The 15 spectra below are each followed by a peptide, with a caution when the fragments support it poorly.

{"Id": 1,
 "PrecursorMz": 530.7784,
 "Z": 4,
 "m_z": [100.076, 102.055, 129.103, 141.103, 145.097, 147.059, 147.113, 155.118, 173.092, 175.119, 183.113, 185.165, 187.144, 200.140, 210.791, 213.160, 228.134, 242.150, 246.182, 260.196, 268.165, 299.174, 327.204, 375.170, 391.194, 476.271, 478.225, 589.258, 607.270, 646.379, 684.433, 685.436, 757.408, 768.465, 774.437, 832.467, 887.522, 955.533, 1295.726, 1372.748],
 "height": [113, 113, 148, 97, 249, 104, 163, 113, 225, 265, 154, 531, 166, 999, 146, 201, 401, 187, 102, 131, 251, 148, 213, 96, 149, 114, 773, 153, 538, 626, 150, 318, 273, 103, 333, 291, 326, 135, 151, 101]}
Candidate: VLNIAIGHHTLGC[+71.0371]IESSER - strong, 90%
Protein: Uncharacterized metallophosphoesterase-like protein YydB (yydB, Q45600) | Position in protein: 197-215 | Measured neutral mass: 2119.084 Da
Explained peaks: 102.055 = immonium E, 175.119 = y1, 185.165 = a2, 213.160 = b2, 242.150 = int. AIG, 299.174 = int. NIA, 327.204 = b3, 391.194 = y3, 478.225 = y4, 589.258 = y5-H2O, 607.270 = y5

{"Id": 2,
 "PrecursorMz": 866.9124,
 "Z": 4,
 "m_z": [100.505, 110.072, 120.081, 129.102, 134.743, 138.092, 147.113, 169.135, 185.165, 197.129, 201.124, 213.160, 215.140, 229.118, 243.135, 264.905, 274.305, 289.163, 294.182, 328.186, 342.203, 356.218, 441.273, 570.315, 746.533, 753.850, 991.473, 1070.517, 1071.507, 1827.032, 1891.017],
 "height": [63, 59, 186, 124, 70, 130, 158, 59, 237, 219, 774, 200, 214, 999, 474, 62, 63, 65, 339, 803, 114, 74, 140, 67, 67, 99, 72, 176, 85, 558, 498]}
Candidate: DIVLELEEM(ox)GFEIEASHHEVAPGQHEIDFK - weak, 60% / anything else - weak, 40%
Measured neutral mass: 3463.620 Da
Explained peaks: 110.072 = immonium H, 120.081 = immonium F, 129.102 = y1-H2O, 147.113 = y1, 185.165 = int. IV-CO, 201.124 = a2, 213.160 = int. IV, 215.140 = int. LE-CO, 229.118 = b2, 243.135 = int. LE, 294.182 = y2, 328.186 = b3, 342.203 = int. VLE, 356.218 = int. LEL, 441.273 = b4, 570.315 = b5, 1070.517 = y9

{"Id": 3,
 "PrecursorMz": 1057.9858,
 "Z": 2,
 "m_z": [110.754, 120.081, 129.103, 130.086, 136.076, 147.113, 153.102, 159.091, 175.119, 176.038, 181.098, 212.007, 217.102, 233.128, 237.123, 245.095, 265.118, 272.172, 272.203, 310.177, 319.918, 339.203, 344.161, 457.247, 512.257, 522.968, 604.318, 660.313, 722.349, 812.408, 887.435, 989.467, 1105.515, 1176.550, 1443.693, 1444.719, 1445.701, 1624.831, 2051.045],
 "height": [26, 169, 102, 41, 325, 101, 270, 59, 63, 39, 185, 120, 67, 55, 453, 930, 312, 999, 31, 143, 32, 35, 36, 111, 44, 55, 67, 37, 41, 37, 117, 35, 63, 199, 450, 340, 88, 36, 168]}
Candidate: TYYPM(ox)PGLASNNWFFYK - very strong, 99%
Chemical formula: C103H135N21O26S | Error: -1.8 ppm | Matched intensity: 42% | Protein: Ribonucleoside-diphosphate reductase subunit alpha (nrdE, P50620) | Position in protein: 611-627 | Measured neutral mass: 2113.957 Da
Explained peaks: 120.081 = immonium F, 129.103 = y1-H2O, 130.086 = y1-NH3, 136.076 = immonium Y, 147.113 = y1, 159.091 = immonium W, 237.123 = a2, 265.118 = b2, 310.177 = y2, 339.203 = int. PGLA, 457.247 = y3, 512.257 = int. PM(ox)PGL, 604.318 = y4, 722.349 = y12(2+), 1105.515 = y8, 1176.550 = y9, 1443.693 = y12

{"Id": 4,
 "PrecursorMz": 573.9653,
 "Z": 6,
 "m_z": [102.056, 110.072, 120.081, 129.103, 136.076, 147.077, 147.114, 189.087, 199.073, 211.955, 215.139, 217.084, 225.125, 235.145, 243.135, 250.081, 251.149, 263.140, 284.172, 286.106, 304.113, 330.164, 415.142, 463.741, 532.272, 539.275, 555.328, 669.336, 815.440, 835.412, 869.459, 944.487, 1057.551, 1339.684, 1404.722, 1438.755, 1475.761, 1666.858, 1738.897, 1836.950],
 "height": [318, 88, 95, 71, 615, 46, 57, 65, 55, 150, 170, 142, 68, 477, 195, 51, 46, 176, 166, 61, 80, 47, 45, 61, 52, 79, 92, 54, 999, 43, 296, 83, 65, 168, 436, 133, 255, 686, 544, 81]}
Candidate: YVLNAEQIRHDVIDAVLESSELEPYSALHK - strong, 90%
Chemical formula: C153H240N40O50 | Error: +0.4 ppm | Matched intensity: 74% | Protein: Glycine--tRNA ligase beta subunit (glyS, P54381) | Position in protein: 525-554 | Measured neutral mass: 3437.748 Da
Explained peaks: 102.056 = immonium E, 110.072 = immonium H, 129.103 = y1-H2O, 136.076 = immonium Y, 147.114 = y1, 189.087 = int. ES-CO, 199.073 = int. ES-H2O, 215.139 = int. LE-CO, 217.084 = int. ES, 225.125 = int. LE-H2O, 235.145 = a2, 243.135 = int. LE, 251.149 = int. LH, 263.140 = b2, 284.172 = y2, 286.106 = int. ESS-H2O, 304.113 = int. ESS, 463.741 = y8-H2O(2+), 555.328 = y5, 669.336 = int. PYSALH, 815.440 = y7, 869.459 = b15(2+), 944.487 = y8, 1339.684 = b11, 1438.755 = b12, 1666.858 = b14, 1836.950 = b16

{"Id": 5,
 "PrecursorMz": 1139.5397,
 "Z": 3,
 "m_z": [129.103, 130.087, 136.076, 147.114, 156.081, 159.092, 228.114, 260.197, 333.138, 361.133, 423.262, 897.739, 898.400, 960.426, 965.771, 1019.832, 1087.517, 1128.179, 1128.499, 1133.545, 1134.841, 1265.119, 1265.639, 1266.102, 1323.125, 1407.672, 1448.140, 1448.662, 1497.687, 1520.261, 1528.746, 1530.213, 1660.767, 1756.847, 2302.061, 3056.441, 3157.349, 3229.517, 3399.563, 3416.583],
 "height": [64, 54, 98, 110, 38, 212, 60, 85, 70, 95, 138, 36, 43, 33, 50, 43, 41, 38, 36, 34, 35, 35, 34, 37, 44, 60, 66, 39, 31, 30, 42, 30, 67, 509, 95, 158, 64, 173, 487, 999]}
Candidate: WC[+71.0371]GANGIDKVETLSDHRDMSFGEAFGVYIK - strong, 90%
Protein: Thiol peroxidase (tpx, P80864) | Position in protein: 93-122 | Measured neutral mass: 3415.597 Da
Explained peaks: 129.103 = y1-H2O, 130.087 = y1-NH3, 136.076 = immonium Y, 147.114 = y1, 159.092 = immonium W, 260.197 = y2, 333.138 = a2, 361.133 = b2, 423.262 = y3, 1133.545 = prec-H2O(3+), 1265.119 = y22(2+), 1407.672 = y25(2+), 1448.140 = b26(2+), 1497.687 = b27(2+), 1528.746 = y28(2+), 1660.767 = b15, 1756.847 = y15, 2302.061 = y20, 3056.441 = y28, 3416.583 = prec

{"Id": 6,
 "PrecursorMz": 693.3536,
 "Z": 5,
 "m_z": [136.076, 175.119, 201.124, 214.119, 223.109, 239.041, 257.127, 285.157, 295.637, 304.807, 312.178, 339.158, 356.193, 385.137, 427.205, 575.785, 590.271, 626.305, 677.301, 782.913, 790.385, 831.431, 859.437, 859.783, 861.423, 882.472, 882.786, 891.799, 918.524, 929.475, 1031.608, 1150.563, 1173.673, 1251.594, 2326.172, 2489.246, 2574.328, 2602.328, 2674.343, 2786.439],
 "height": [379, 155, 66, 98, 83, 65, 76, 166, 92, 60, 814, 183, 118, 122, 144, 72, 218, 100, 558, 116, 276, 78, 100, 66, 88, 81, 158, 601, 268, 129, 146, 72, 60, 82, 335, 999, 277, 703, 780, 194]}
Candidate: IQLRPVAIDEERFENRPMMYIALSYDHR - strong, 90%
Chemical formula: C153H240N44O44S2 | Error: -0.6 ppm | Matched intensity: 67% | Protein: Dihydrolipoyllysine-residue succinyltransferase component of 2-oxoglutarate dehydrogenase complex (odhB, P16263) | Position in protein: 362-389 | Measured neutral mass: 3461.732 Da
Explained peaks: 136.076 = immonium Y, 175.119 = y1, 201.124 = int. LS, 295.637 = y4(2+), 312.178 = y2, 339.158 = y5(2+), 427.205 = y3, 590.271 = y4, 677.301 = y5, 790.385 = y6, 861.423 = y7, 891.799 = b22(3+), 1251.594 = y10-NH3, 2326.172 = b19, 2489.246 = b20, 2574.328 = a21, 2602.328 = b21, 2786.439 = b23

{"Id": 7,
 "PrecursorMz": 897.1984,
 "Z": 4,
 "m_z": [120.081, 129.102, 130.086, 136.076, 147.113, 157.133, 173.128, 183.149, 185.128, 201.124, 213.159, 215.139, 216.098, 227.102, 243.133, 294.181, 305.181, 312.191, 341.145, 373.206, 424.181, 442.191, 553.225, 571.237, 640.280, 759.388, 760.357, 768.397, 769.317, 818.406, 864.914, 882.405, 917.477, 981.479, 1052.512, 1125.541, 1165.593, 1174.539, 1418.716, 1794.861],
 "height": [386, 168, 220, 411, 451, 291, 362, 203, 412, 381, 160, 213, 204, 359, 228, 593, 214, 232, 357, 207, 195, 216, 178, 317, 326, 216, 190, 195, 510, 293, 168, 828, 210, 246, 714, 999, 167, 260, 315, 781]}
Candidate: TGGNFNNHIGLPLTVLAMPENTEIAVLEM(ox)GMSAK - weak, 50% / TGGNFNNHIGLPLTVLAMPENTEIAVLEMGM(ox)SAK - weak, 40%
Positional isomers that this scan does not fully resolve.
Protein: UDP-N-acetylmuramoyl-tripeptide--D-alanyl-D-alanine ligase (murF, P96613) | Position in protein: 137-170 | Measured neutral mass: 3584.764 Da
Explained peaks, assuming the first: 120.081 = immonium F, 129.102 = y1-H2O, 130.086 = y1-NH3, 147.113 = y1, 157.133 = int. LA-CO, 185.128 = int. LA, 201.124 = y2-NH3, 213.159 = int. VL, 215.139 = int. LT, 216.098 = b3, 227.102 = int. PE, 243.133 = int. EI, 294.181 = int. PLT-H2O, 305.181 = y3, 312.191 = int. PLT, 341.145 = int. PEN, 442.191 = int. PENT, 571.237 = int. PENTE, 640.280 = y6, 768.397 = b15(2+), 769.317 = y7, 818.406 = y8-CH4SO, 882.405 = y8, 917.477 = b18-NH3(2+), 981.479 = y9, 1052.512 = y10, 1125.541 = b11, 1165.593 = y11, 1418.716 = b14-H2O

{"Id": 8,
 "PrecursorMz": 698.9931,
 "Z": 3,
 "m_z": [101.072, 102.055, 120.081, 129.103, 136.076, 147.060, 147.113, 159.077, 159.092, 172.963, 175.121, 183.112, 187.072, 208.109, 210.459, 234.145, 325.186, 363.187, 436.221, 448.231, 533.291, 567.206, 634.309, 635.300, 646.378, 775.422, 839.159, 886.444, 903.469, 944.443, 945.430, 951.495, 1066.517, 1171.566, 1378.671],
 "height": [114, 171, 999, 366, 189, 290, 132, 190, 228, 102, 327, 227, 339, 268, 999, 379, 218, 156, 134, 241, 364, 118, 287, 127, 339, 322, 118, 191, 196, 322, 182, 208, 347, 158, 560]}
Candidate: GEESNGMIC[+71.0371]SLQELGIESK - strong, 90%
Protein: Phenylalanine--tRNA ligase beta subunit (pheT, P17922) | Position in protein: 113-131 | Measured neutral mass: 2093.957 Da
Explained peaks: 101.072 = immonium Q, 102.055 = immonium E, 129.103 = y1-H2O, 147.113 = y1, 159.077 = a2, 187.072 = b2, 234.145 = y2, 363.187 = y3, 533.291 = y5, 646.378 = y6, 775.422 = y7, 886.444 = y8-NH3, 903.469 = y8

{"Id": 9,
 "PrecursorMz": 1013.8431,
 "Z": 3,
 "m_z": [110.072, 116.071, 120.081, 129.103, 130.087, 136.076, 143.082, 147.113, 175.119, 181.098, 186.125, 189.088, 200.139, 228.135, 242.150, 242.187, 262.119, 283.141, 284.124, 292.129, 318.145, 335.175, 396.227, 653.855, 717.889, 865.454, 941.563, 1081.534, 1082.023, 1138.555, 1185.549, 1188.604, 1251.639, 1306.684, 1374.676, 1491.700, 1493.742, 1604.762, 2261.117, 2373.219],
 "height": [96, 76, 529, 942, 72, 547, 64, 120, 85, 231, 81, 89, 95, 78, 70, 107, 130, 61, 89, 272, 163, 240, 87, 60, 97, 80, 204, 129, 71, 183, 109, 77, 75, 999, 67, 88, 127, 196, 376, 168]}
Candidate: YQAGGANHYSISELLKPFQATSNLIGMK picked at isotope +1 - weak, 50% / YQAGGANHYSISELLKPFEATSNLIGMK - very weak, 10% / anything else - weak, 40%
More than one peptide fits the precursor and some of the fragments.
Measured neutral mass: 3038.507 Da (M+1 peak)
Explained peaks, assuming the first: 110.072 = immonium H, 120.081 = immonium F, 129.103 = y1-H2O, 130.087 = y1-NH3, 136.076 = immonium Y, 147.113 = y1, 189.088 = int. TS, 200.139 = int. NL-CO, 228.135 = int. NL, 242.187 = int. LK, 292.129 = b2, 318.145 = y3-NH3, 335.175 = y3, 653.855 = y12(2+), 717.889 = y13(2+), 1306.684 = y12, 1491.700 = b14, 1604.762 = b15

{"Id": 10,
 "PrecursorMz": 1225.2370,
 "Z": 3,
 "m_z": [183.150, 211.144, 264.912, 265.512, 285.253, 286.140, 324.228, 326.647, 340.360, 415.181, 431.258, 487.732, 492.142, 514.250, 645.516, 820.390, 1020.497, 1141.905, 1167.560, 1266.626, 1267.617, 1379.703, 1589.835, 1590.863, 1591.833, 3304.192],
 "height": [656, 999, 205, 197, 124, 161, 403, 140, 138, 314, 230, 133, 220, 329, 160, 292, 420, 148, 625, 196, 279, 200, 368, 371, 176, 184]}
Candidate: DGLEVMDSTASSLC[+71.0371]M[+15.9949]DNDIPLIVFSIMEEGNIK - weak, 50% / DGLEVM[+15.9949]DSTASSLC[+71.0371]MDNDIPLIVFSIMEEGNIK - weak, 40%
Positional isomers that this scan does not fully resolve.
Protein: Uridylate kinase (pyrH, O31749) | Position in protein: 193-225 | Measured neutral mass: 3672.689 Da
Explained peaks, assuming the first: 183.150 = int. IP-CO, 211.144 = int. IP, 286.140 = b3, 324.228 = int. IPL, 415.181 = b4, 431.258 = y4, 514.250 = b5, 820.390 = y7, 1020.497 = y9, 1167.560 = y10, 1266.626 = y11, 1379.703 = y12, 1589.835 = y14

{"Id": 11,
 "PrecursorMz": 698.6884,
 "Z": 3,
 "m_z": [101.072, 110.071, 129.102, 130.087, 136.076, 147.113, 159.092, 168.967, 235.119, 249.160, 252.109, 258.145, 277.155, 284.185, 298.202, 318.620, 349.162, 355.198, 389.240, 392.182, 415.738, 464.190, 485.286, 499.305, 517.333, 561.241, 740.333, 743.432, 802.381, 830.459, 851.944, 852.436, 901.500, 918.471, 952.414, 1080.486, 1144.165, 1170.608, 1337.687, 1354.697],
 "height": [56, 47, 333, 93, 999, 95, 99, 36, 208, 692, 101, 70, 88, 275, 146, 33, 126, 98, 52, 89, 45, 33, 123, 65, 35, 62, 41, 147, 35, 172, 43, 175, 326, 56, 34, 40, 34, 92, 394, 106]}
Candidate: YIDPHNPDQLASPEKLEK - very strong, 99%
Chemical formula: C93H144N24O31 | Error: +0.2 ppm | Matched intensity: 78% | Protein: Leucine--tRNA ligase (leuS, P36430) | Position in protein: 503-520 | Measured neutral mass: 2093.043 Da
Explained peaks: 101.072 = immonium Q, 110.071 = immonium H, 129.102 = y1-H2O, 130.087 = y1-NH3, 136.076 = immonium Y, 147.113 = y1, 235.119 = int. PH, 249.160 = a2, 252.109 = int. HN, 258.145 = y2-H2O, 277.155 = b2, 349.162 = int. PHN, 355.198 = int. PEK, 389.240 = y3, 392.182 = b3, 415.738 = y7(2+), 464.190 = int. DPHN, 517.333 = y4, 561.241 = int. PHNPD, 740.333 = b6, 743.432 = y6, 830.459 = y7, 851.944 = y15(2+), 901.500 = y8, 952.414 = b8, 1080.486 = b9, 1337.687 = y12-NH3

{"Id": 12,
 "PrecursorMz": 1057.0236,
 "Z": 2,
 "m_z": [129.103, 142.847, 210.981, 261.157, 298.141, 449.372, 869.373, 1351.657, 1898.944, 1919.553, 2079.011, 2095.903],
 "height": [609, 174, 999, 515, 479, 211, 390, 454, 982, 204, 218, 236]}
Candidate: DVPEALHQQILSFC[+71.0371]EANK - weak, 60% / anything else - weak, 40%
Measured neutral mass: 2112.033 Da
Explained peaks: 129.103 = y1-H2O, 261.157 = y2, 298.141 = int. PEA, 869.373 = y7, 1351.657 = y11, 1898.944 = y16

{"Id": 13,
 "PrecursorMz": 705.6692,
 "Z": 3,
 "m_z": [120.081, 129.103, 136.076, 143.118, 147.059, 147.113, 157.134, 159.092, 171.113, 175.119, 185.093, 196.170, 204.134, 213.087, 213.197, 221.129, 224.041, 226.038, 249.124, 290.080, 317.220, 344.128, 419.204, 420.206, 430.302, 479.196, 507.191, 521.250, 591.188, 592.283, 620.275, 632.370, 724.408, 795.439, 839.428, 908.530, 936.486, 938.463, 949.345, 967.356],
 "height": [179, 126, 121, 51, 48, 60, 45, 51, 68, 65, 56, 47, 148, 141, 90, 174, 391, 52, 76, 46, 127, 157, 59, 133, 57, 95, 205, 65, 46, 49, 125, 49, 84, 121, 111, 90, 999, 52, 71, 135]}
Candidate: TFAC[+71.0371]DWDGIVPDMYILGK - strong, 90%
Protein: Ornithine aminotransferase (rocD, P38021) | Position in protein: 241-258 | Measured neutral mass: 2113.986 Da
Explained peaks: 120.081 = immonium F, 129.103 = y1-H2O, 136.076 = immonium Y, 143.118 = int. GI-CO, 147.113 = y1, 159.092 = immonium W, 171.113 = int. GI, 185.093 = int. PD-CO, 204.134 = y2, 213.087 = int. PD, 221.129 = a2, 249.124 = b2, 290.080 = int. C[+71.0371]D, 317.220 = y3, 344.128 = int. PDM, 430.302 = y4, 507.191 = int. PDMY, 591.188 = int. C[+71.0371]DWD, 620.275 = int. PDMYI, 724.408 = y6, 839.428 = y7, 936.486 = y8, 949.345 = b8-H2O, 967.356 = b8

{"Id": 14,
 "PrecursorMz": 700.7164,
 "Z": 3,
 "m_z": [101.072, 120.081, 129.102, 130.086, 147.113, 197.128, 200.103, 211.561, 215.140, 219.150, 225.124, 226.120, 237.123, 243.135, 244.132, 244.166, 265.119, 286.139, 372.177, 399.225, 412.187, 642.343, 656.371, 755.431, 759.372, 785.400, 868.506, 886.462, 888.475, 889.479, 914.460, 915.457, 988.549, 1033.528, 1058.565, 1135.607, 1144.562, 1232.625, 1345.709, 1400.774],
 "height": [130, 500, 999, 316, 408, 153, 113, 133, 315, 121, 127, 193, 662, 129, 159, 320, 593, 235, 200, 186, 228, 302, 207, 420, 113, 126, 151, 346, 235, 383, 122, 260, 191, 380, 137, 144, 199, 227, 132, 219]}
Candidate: LDKGEVIIAQFTEHTSAIK - strong, 90%
Chemical formula: C94H154N24O30 | Error: +0.5 ppm | Matched intensity: 49% | Protein: Transcription attenuation protein MtrB (mtrB, P19466) | Position in protein: 38-56 | Measured neutral mass: 2099.127 Da
Explained peaks: 101.072 = immonium Q, 120.081 = immonium F, 129.102 = y1-H2O, 130.086 = y1-NH3, 147.113 = y1, 286.139 = int. GEV, 399.225 = int. GEVI, 642.343 = b6, 656.371 = y6, 755.431 = b7, 868.506 = b8, 886.462 = y8, 1033.528 = y9, 1144.562 = y10-NH3, 1232.625 = y11, 1345.709 = y12

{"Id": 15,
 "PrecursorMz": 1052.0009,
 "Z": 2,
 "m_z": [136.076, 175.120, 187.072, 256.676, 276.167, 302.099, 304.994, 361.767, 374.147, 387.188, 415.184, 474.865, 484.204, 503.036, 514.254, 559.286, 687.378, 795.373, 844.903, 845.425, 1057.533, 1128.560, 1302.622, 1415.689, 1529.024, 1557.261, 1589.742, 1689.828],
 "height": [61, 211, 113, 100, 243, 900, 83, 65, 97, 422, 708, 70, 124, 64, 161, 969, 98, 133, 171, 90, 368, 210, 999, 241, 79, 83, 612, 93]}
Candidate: DADIVC[+71.0371]IC[+71.0371]AGANQKPGETR - strong, 90%
Protein: L-lactate dehydrogenase (ldh, P13714) | Position in protein: 73-91 | Measured neutral mass: 2101.987 Da
Explained peaks: 175.120 = y1, 187.072 = b2, 276.167 = y2, 302.099 = b3, 374.147 = int. C[+71.0371]AGA, 387.188 = a4, 415.184 = b4, 514.254 = b5, 559.286 = y5, 687.378 = y6, 795.373 = y14(2+), 844.903 = y15(2+), 1057.533 = y10, 1128.560 = y11, 1302.622 = y12, 1415.689 = y13, 1589.742 = y14

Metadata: Source species: Bacillus subtilis subsp. subtilis str. 168. Enzyme: trypsin. Measurements were performed with Q Exactive as the instrument.